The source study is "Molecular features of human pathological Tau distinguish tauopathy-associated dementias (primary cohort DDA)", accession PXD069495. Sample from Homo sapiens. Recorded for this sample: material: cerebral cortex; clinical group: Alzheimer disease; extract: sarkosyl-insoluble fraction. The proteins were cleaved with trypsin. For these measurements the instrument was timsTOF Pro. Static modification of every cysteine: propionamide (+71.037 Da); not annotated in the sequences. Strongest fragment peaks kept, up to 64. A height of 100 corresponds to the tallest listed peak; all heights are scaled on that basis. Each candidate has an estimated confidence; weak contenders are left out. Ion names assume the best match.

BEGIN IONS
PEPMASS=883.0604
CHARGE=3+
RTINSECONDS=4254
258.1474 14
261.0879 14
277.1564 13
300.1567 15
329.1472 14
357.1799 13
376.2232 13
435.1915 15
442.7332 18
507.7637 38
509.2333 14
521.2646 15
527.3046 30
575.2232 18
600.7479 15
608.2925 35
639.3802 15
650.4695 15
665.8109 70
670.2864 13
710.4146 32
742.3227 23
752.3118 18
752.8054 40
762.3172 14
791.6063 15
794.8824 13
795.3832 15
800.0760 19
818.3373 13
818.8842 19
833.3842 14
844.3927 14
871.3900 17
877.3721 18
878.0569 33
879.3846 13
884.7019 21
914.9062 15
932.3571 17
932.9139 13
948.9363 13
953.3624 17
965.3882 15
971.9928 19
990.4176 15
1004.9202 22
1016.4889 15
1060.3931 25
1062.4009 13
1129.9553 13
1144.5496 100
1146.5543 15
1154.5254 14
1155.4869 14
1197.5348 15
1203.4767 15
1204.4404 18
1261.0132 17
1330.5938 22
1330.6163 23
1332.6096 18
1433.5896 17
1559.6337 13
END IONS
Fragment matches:
  258.1474 y2-H2O
  442.7332 y7²⁺
  608.2925 y10²⁺
  639.3802 y5
  665.8109 y11²⁺
  710.4146 y6
  752.3118 b13²⁺
  877.3721 p-NH3³⁺
  1060.3931 b8
  1129.9553 b19²⁺
  1144.5496 y9
  1204.4404 b10
  1330.6163 y11
Best hit: KPDCDDWESGLN[+0.9840]AMECALHLEK (75%)
Neutral mass: 2646.159 Da